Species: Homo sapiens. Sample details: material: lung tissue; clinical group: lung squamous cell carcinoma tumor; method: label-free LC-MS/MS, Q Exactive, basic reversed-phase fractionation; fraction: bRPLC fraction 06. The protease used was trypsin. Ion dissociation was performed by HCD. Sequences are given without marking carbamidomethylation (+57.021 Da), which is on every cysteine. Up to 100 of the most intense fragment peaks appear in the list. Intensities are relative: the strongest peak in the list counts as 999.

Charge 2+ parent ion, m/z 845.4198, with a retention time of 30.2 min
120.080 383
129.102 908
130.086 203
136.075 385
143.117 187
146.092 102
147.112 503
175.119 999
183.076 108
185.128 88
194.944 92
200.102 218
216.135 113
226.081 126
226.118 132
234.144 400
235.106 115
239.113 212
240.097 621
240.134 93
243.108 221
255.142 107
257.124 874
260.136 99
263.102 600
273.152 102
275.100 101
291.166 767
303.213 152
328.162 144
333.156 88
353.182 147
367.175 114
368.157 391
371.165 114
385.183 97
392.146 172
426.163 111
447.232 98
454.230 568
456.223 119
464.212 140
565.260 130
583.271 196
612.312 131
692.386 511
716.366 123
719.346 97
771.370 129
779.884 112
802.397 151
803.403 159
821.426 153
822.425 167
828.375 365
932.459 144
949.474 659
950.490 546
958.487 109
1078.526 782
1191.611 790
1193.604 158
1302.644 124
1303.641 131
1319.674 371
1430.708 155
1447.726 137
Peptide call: [Carbamyl]-AQQQLEQEFNQKR
Reliability: almost certain
Monoisotopic mass: 1688.8230 Da
Share of listed intensity explained: 32%
Protein match: Rab GTPase-binding effector protein 1 (RABEP1, Q15276)
Species: Homo sapiens
Order taken from the database: A1-Q2, E6-Q7, F9-Q11
Fragment annotation:
120.080  F immonium
175.119  y(1)
226.081  b(2)-NH3
243.108  b(2)
303.213  y(2)
371.165  b(3)
385.183  int(QQQ)
612.312  b(5)
692.386  y(5)
779.884  y(12)-NH3++
821.426  y(6)
932.459  y(7)-NH3
1078.526  y(8)
1191.611  y(9)
1302.644  y(10)-NH3
1303.641  y(10)-NH3 isotope
1319.674  y(10)
1430.708  y(11)-NH3
1447.726  y(11)